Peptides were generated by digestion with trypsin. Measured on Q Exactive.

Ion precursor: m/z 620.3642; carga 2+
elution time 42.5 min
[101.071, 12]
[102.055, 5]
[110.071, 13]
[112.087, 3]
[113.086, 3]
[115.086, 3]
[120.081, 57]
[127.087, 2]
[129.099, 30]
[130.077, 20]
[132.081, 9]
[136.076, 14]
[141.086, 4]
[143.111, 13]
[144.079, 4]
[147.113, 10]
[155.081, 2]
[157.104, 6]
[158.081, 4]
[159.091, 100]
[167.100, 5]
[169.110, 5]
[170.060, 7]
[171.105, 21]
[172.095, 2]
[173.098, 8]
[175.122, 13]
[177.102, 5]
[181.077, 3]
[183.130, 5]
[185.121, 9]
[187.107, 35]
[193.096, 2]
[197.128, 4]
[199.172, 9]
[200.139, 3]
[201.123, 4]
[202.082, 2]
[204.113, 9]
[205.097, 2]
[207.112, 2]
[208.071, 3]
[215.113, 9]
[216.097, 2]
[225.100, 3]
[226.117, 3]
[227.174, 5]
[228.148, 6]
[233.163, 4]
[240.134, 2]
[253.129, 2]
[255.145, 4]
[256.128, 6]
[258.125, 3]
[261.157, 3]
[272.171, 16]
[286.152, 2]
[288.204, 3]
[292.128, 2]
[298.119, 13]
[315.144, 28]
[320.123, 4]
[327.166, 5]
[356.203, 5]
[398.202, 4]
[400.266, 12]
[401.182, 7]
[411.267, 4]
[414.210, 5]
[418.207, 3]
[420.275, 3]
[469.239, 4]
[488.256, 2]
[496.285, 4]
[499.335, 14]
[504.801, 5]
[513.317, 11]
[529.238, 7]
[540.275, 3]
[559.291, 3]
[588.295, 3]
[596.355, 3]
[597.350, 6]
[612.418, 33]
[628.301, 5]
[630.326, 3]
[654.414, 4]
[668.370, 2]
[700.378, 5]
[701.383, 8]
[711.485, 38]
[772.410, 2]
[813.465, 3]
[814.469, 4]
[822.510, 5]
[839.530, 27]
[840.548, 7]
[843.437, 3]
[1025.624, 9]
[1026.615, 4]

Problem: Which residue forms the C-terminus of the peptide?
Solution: Arginine, R.

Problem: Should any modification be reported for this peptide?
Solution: No modifications to list.

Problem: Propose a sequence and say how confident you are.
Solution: DVWQVIVKPR
Probability: 99%
Other contenders: none close

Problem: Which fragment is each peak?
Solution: 159.091 (W immonium); 711.485 (y6); 187.107 (a2); 612.418 (y5); 272.171 (y2); 499.335 (y4); 400.266 (y3); 101.071 (Q immonium); 513.317 (y8^2); 1025.624 (y8); 401.182 (b3); 529.238 (b4); 504.801 (y8-17^2); 822.510 (y7-17); 628.301 (b5); 414.210 (internal VWQ); 255.145 (y2-17); 112.087 (R-17 immonium); 420.275 (y7^2)

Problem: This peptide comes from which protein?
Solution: Insulin receptor substrate 4 (IRS4, O14654), residues 233 to 242.